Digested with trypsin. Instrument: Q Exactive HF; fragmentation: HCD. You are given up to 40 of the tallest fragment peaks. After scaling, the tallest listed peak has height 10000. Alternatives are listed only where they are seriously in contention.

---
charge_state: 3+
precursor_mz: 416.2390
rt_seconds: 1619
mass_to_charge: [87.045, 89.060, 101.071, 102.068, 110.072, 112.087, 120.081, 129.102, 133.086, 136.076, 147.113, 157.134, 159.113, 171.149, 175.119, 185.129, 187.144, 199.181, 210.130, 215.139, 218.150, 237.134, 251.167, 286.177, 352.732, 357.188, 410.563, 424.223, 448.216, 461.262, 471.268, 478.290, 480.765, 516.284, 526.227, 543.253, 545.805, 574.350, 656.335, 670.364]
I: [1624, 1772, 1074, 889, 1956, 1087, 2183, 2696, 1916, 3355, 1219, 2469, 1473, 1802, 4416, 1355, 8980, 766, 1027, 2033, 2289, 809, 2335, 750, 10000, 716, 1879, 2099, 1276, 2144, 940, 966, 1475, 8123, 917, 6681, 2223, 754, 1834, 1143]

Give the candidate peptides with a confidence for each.
RAEADLIFRR
Reliability: 99%

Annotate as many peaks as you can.
| m/z | ion |
|---|---|
| 352.73 | y5 2+ |
| 543.25 | b5 |
| 175.12 | y1 |
| 545.81 | y9 2+ |
| 120.08 | F immonium |
| 461.26 | y3-NH3 |
| 410.56 | precursor-NH3 3+ |
| 656.34 | b6 |
| 112.09 | R-NH3 immonium |
| 478.29 | y3 |
| 526.23 | b5-NH3 |
| 574.35 | y4-NH3 |
| 357.19 | b3 |

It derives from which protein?
Circularly permuted type 2 ATP-grasp protein (H16_A1180, Q0KCF0), residues 55 to 64.

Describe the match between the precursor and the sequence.
We calculate m/z 416.2387, so the error is +0.8 ppm.

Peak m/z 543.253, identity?
The signal at m/z 543.253 corresponds to b5, namely the first 5 residues (RAEAD), charge 1+.

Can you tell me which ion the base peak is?
The ion y5 2+ accounts for m/z 352.732: the last 5 residues (LIFRR), charge 2+.